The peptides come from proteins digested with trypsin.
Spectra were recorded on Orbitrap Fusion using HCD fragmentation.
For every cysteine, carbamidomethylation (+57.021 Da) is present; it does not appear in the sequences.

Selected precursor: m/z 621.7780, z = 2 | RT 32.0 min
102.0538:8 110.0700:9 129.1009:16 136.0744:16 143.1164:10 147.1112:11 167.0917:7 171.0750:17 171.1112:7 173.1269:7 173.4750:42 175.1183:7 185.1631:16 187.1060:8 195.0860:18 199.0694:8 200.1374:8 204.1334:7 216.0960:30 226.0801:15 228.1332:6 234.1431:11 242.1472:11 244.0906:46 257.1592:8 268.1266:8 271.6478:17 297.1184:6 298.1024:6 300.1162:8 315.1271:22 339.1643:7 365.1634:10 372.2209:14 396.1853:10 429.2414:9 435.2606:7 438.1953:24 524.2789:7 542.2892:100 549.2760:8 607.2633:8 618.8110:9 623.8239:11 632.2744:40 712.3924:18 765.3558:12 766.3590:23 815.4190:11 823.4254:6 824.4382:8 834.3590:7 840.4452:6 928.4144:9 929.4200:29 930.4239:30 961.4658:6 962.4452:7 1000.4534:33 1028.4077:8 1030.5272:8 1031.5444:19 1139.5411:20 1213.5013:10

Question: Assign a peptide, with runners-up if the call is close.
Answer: NEAYSEDSISK
Certainty: firm, 99%

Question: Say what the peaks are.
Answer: immonium E at 102.0538; y1-H2O at 129.1009; immonium Y at 136.0744; y1 at 147.1112; a2 at 216.0960; b2-H2O at 226.0801; y2 at 234.1431; b2 at 244.0906; b3-H2O at 297.1184; b3-NH3 at 298.1024; b3 at 315.1271; y7 at 765.3558; y8 at 928.4144

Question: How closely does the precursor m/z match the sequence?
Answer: From the calculated m/z, 621.7779, an error of +0.2 ppm follows.

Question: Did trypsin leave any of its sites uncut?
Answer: No missed sites.

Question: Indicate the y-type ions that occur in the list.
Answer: y1, y2, y7 and y8.

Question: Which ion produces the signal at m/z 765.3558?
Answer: The annotation at m/z 765.3558 is y7, which stands for the last 7 residues (SEDSISK), charge 1+.